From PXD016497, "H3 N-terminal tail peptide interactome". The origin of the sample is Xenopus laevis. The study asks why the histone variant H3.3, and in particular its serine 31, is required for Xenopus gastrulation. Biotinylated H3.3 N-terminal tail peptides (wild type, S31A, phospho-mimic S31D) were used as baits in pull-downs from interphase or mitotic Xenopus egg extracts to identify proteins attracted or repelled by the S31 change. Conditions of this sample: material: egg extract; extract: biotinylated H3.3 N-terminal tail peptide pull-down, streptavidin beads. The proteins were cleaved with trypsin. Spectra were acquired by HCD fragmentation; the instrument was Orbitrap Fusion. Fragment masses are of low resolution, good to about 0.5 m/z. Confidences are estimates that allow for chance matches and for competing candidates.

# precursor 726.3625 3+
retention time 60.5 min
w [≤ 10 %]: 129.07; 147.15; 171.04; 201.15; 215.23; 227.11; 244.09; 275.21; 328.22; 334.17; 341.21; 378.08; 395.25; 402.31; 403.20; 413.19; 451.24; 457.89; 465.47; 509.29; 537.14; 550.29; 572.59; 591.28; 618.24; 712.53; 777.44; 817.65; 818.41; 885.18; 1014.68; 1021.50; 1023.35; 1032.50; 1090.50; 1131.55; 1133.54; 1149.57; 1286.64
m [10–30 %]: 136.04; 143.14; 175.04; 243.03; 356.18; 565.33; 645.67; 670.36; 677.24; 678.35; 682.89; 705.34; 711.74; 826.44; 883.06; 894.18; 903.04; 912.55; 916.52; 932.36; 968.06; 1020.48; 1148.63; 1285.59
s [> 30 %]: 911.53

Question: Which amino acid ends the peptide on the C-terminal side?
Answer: R, that is, arginine.

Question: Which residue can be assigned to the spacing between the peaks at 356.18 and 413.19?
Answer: Observed difference: 57.01. Matching residue: glycine (G). Residue mass: 57.02.

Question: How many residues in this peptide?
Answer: Residue count: 18.

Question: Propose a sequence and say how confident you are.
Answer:
#1 [+42.0106]-AELGLNDHHQNEVINYIR: firm

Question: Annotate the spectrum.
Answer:
imm. Y: 136.04
y1: 175.04
b2: 243.03
a3: 328.22
b3: 356.18
b7++: 378.08
b4-H2O: 395.25
b4: 413.19
y3: 451.24
y4: 565.33
y16+++: 645.67
y5: 678.35
y11++: 711.74
y6: 777.44
y13++: 826.44
y14++: 883.06
y15++: 911.53
y16++: 968.06
y8: 1020.48
y8 isotope: 1021.50
y17++: 1032.50
y9-NH3: 1131.55
y9: 1148.63
y9 isotope: 1149.57
y10: 1285.59
y10 isotope: 1286.64

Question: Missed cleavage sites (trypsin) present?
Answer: None.

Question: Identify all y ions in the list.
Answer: y1, y3, y4, y5, y6, y8, y9, y10, y11, y13, y14, y15, y16 and y17.

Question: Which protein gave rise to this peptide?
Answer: Leucine zipper transcription factor-like protein 1 (XELAEV_18031302mg, A0A974HFM3), residues 2 to 19 (shared; other genes: 1).